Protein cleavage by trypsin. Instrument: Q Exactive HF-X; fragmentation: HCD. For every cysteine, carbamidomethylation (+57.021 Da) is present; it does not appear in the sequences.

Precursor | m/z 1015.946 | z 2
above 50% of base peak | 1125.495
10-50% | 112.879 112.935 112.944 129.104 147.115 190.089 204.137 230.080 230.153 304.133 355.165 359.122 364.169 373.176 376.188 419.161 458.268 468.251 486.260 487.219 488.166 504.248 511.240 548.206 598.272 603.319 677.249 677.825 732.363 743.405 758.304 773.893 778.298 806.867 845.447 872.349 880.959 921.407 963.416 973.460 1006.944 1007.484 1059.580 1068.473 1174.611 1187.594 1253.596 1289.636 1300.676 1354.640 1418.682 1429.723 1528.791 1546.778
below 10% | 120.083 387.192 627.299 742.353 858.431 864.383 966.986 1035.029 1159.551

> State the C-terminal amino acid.
Lysine (K).

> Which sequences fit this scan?
#1 [Acetyl]-FNDEETKGPVNCSFCGK, probability 0.99

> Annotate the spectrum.
y1 at 147.12, y2 at 204.14, y3 at 364.17, y4 at 511.24, y5 at 598.27, y6 at 758.30, y7 at 872.35, y9 at 1068.47, y10 at 1125.50, y11 at 1253.60, y11²⁺ at 627.30, y12 at 1354.64, y12²⁺ at 677.83, y13²⁺ at 742.35, y14²⁺ at 806.87, y15²⁺ at 864.38, y16²⁺ at 921.41, b1 at 190.09, b2 at 304.13, b3 at 419.16, b4 at 548.21, b5 at 677.25, b6 at 778.30, b8 at 963.42, b10 at 1159.55, y1-H2O at 129.10, parent-H2O²⁺ at 1006.94, internal-ND at 230.08, internal-TK at 230.15, internal-NDE at 359.12, internal-NDEE at 488.17, immonium F at 120.08
Likely also present: VGDTIKEDDTLLEVQNDK, 2+, precursor 1016.52. Ions: b4 at 373.18, y3 at 376.19, b5 at 486.26, y4 at 504.25, y5 at 603.32, y6 at 732.36, b7 at 743.41, y7 at 845.45, b8 at 858.43, b9 at 973.46, y9 at 1059.58, y10 at 1174.61, b11 at 1187.59, y11 at 1289.64, b12 at 1300.68, y12 at 1418.68, b13 at 1429.72, b14 at 1528.79, y13 at 1546.78